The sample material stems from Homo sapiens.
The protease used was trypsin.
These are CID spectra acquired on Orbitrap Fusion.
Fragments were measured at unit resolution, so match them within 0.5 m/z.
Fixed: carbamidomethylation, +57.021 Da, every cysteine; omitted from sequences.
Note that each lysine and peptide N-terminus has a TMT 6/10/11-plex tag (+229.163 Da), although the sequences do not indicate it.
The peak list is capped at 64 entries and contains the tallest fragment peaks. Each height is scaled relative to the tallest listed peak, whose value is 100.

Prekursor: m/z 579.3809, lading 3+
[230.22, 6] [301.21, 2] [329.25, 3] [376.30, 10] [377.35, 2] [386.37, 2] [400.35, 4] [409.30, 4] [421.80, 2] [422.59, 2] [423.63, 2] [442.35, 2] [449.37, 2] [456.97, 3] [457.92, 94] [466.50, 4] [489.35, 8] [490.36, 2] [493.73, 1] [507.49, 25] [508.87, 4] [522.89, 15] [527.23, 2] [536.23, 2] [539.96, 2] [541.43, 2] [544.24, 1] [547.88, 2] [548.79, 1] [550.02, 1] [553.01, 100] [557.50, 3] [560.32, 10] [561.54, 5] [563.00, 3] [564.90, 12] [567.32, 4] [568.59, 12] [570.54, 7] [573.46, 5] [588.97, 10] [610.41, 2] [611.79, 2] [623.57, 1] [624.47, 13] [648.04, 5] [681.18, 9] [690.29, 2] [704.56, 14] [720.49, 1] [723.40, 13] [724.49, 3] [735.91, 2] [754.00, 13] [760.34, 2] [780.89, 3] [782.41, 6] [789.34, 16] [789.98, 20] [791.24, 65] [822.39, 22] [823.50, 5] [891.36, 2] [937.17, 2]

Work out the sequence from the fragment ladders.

Precursor m/z = 579.3809, charge = 3+, neutral mass = 1735.121 Da.

Start at 19.018 (water plus a proton) and follow the y series from the C-terminus:
y1 376.30: +357.28 = K(+229.16)
y2 489.35: +113.05 = L/I
y3 560.32: +70.97 = A
y4 723.40: +163.08 = Y
y5 822.39: +98.99 = V
The whole peptide (MH+) lies 913.74 above the last y ion, matching a stretch of undetermined residues

Stepping through the b ions from the N-terminus, beginning from a proton (1.007):
b1 329.25: +328.24 = V with the terminal +229.16
b2 442.35: +113.10 = L/I

From b 442.35, y 822.39 and the neutral mass: 472.40 = a gap that fits D + K(+229.16) (order open)

That gives VL[472.40]VYALK; these steps do not settle the rest. Mass does not tell L from I, so L stands for either.

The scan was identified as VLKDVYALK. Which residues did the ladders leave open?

Gap 472.40 -> K(tmt)D (472.285)
Calculated mass 1735.122 Da; observed 1735.121 Da.

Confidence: 99%
Fragment matches: 329.25 -> b1, 376.30 -> y1, 377.35 -> y1 M+1, 400.35 -> b3^2+, 442.35 -> b2, 457.92 -> b4^2+, 489.35 -> y2, 490.36 -> y2 M+1, 507.49 -> b5^2+, 560.32 -> y3, 588.97 -> b6^2+, 624.47 -> b7^2+, 648.04 -> y7^2+, 681.18 -> b8^2+, 704.56 -> y8^2+, 723.40 -> y4, 724.49 -> y4 M+1, 782.41 -> b3-NH3, 822.39 -> y5, 823.50 -> y5 M+1